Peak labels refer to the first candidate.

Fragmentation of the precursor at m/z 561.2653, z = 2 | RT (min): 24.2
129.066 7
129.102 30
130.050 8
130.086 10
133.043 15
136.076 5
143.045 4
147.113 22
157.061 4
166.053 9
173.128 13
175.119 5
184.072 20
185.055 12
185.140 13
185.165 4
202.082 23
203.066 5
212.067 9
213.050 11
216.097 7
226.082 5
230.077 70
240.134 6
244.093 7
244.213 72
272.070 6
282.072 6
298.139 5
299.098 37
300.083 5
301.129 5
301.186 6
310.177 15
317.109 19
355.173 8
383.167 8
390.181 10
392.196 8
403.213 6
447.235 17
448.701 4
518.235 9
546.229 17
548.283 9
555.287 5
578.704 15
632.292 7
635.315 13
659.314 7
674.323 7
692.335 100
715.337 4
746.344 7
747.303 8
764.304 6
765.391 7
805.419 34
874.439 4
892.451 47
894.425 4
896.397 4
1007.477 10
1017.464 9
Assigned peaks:
* 129.102 = y1-H2O
* 130.086 = y1-NH3
* 136.076 = immonium Y
* 147.113 = y1
* 185.055 = internal DS-H2O
* 202.082 = a2
* 203.066 = internal DS
* 212.067 = b2-H2O
* 213.050 = b2-NH3
* 230.077 = b2
* 299.098 = b3-H2O
* 300.083 = b3-NH3
* 301.129 = internal HY
* 310.177 = y2
* 317.109 = b3
* 383.167 = internal GSTH
* 403.213 = y7^2
* 447.235 = y3
* 548.283 = y4
* 635.315 = y5
* 674.323 = y6-H2O
* 692.335 = y6
* 805.419 = y7
* 874.439 = y8-H2O
* 892.451 = y8
* 1007.477 = y9
Rank 1: NDSLGSTHYK
Assignment confidence: firm
Competing matches: none in contention
Modifications: none; Explained intensity: 59%; Bond coverage: 9 of 9; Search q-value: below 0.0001; Taxon: Entamoeba histolytica; Measured neutral mass: 1120.516 Da

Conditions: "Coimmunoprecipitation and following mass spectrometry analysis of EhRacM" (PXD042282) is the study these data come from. organism=Entamoeba histolytica HM-1:IMSS. Experimental condition: strain: HM-1:IMSS; material: trophozoites; genotype: HA-EhRacM overexpression; treatment: DSP crosslinking; medium: BIS medium; extract: anti-HA co-immunoprecipitation eluate. Proteolysis: trypsin. Acquisition was done on Orbitrap Fusion Lumos.